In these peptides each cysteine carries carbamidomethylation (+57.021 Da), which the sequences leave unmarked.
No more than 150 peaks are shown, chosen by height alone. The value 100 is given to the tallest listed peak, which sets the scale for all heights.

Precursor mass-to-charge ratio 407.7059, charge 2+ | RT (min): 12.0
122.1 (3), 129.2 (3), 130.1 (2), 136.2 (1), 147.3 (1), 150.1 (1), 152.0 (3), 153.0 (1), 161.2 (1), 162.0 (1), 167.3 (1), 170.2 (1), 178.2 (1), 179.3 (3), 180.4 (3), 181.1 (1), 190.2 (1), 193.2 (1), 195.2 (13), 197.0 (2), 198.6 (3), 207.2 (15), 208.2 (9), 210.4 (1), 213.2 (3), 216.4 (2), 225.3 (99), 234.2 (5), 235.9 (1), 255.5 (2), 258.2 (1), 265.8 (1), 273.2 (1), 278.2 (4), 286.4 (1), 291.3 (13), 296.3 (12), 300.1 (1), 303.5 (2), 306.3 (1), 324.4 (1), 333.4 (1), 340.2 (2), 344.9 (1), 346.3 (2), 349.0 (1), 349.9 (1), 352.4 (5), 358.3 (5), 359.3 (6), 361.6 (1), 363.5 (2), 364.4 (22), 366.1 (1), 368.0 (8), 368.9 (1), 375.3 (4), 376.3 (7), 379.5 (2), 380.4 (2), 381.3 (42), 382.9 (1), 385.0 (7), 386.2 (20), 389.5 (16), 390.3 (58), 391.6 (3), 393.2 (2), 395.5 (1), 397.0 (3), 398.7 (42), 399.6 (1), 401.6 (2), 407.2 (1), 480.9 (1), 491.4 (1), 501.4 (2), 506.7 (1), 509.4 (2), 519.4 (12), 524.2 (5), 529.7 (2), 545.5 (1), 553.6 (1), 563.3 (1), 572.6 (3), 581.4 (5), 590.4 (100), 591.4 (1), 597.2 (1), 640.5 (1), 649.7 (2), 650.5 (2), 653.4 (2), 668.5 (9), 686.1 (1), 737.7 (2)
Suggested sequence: SHADLGSK (secure)
Chemical formula: C33H55N11O13
Calculated mass: 813.3981 Da
Bond coverage: 6 of 7
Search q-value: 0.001
Measured neutral mass: 813.397 Da
Stretches of unproven order: D4-L5
Peak labels:
590.4	y6+
225.3	b2+
398.7	prec-H2O++
364.4	y7++
207.2	b2-H2O+
291.3	y3+
296.3	b3+
519.4	y5+
668.5	b7+
524.2	b5+
234.2	y2+
581.4	b6+
278.2	b3-H2O+
129.2	y1-H2O+
650.5	b7-H2O+
393.2	b4-H2O+
591.4	y6+ isotope

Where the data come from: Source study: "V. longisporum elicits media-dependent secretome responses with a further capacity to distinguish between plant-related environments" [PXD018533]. Sampled organism(s): Verticillium longisporum. The sample: strain: Vl43; material: culture supernatant (exoproteome); medium: simulated xylem medium; time: 4 days in test medium after 4 days pre-culture. The digestion used trypsin. Instrument: LTQ Orbitrap Velos (fragmentation by CID). Low-resolution MS/MS; allow 0.5 m/z on fragment masses.